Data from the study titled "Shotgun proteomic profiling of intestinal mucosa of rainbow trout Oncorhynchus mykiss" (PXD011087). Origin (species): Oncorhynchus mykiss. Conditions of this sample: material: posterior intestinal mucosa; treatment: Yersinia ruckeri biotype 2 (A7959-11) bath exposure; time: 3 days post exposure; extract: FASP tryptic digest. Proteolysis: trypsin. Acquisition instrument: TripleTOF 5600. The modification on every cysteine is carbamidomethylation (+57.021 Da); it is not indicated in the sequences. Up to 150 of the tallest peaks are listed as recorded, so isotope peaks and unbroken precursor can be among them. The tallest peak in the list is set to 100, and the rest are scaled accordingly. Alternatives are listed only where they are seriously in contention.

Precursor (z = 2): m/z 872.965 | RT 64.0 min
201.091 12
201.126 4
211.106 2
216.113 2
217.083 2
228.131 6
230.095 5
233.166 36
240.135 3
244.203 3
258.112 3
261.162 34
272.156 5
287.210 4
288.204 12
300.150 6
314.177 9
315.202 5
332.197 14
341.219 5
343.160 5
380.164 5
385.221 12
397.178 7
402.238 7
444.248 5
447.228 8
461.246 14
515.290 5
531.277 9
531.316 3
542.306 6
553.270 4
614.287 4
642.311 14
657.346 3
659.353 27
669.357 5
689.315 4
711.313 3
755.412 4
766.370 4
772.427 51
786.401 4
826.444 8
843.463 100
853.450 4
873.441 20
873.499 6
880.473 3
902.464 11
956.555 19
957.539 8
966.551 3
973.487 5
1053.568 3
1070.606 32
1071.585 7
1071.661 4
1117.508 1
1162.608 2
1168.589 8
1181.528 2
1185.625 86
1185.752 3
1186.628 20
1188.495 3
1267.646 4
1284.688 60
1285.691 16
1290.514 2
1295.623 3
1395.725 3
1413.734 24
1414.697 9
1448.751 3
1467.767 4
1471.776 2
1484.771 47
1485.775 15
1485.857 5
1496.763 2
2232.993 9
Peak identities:
- y2 +LR, 288.204
- y5 +QEN, 659.353
- y6 +I, 772.427
- y7 +A, 843.463
- y8 +I, 956.555
- y9 +N, 1070.606
- y10 +D, 1185.625
- y11 +V, 1284.688
- y12 +E, 1413.734
- y13 +A, 1484.771
- b2 +FI, 261.162
- b3 +A, 332.197
- b4 +E, 461.246
- b8, 902.464
- b9 +A, 973.487
- y3-NH3, 385.221
- y5-NH3, 642.311
- y6-NH3, 755.412
- y7-NH3, 826.444
- y9-NH3, 1053.568
- y10-NH3, 1168.589
- y11-NH3, 1267.646
- y12-H2O, 1395.725
- y13-NH3, 1467.767
- b5-H2O, 542.306
- a2, 233.166
- int. DNI, 343.160
- y10 M+1, 1186.628
- y11 M+1, 1285.691
- y13 M+1, 1485.775
Top hit: FIAEVDNIAIQENLR (confidence 99%)
Molecular formula: C77H125N21O25
Theoretical neutral mass: 1743.9155 Da
Share of listed intensity explained: 72%
Backbone bonds with an ion: 10 of 14
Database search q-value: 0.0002
Source protein: Aminopeptidase NAALADL1 (naaladl1, A0A8K9V1W0)
Residues: 52-66
Species: Oncorhynchus mykiss
Order not shown by the fragments: F1-I2, Q11-N13, L14-R15